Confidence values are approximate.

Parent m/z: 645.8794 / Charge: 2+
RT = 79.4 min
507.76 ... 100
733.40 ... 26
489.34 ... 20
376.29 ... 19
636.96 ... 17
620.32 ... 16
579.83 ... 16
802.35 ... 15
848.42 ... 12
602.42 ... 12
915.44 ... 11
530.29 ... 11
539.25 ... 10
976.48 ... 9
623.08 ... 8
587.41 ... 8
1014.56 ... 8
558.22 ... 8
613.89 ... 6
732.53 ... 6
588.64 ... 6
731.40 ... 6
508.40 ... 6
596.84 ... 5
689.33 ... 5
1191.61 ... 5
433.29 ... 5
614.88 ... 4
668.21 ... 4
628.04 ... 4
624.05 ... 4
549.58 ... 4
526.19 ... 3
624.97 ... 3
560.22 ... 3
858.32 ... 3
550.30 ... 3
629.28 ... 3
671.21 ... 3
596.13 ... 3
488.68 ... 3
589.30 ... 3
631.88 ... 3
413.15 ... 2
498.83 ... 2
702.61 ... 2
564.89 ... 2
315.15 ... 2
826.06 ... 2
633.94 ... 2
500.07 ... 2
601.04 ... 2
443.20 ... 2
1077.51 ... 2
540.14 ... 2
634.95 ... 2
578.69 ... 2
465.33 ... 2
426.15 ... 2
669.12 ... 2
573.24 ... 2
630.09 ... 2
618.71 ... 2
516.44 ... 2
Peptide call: LYPDAEIIK[TMT6plex] [99%]
Mods: a TMT 6/10/11-plex tag on K9
Calculated mass: 1289.7434 Da
Error: +0.7 ppm
Explained intensity: 47%
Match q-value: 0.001
Species: Homo sapiens
Neutral mass: 1289.744 Da
Order not fixed by the main ion series: P3-A5
Marked peaks:
m/z 507.76: y7 2+
m/z 489.34: y2
m/z 376.29: y1
m/z 636.96: precursor-H2O 2+
m/z 802.35: b7
m/z 602.42: y3
m/z 915.44: b8
m/z 1014.56: y7
m/z 731.40: y4
m/z 689.33: b6
m/z 560.22: b5
m/z 671.21: b6-H2O
m/z 589.30: y8 2+

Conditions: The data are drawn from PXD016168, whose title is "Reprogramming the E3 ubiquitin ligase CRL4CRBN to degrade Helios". Species: Homo sapiens. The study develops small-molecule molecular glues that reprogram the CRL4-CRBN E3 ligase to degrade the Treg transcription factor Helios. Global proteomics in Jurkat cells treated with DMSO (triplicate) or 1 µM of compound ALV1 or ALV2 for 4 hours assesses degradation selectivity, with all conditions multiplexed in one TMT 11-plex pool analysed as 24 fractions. Sample details: run type: fraction series; strain: Jurkat; material: cells; health: T-cell acute lymphoblastic leukemia cell line; time: 4 hours; tmt channels: vehicle (DMSO) x3, ALV1 1 µM, ALV2 1 µM; fraction: 5. Digestion enzyme: trypsin. MS instrument: Orbitrap Fusion Lumos | fragmentation: CID. Fragment tolerance: 0.5 m/z.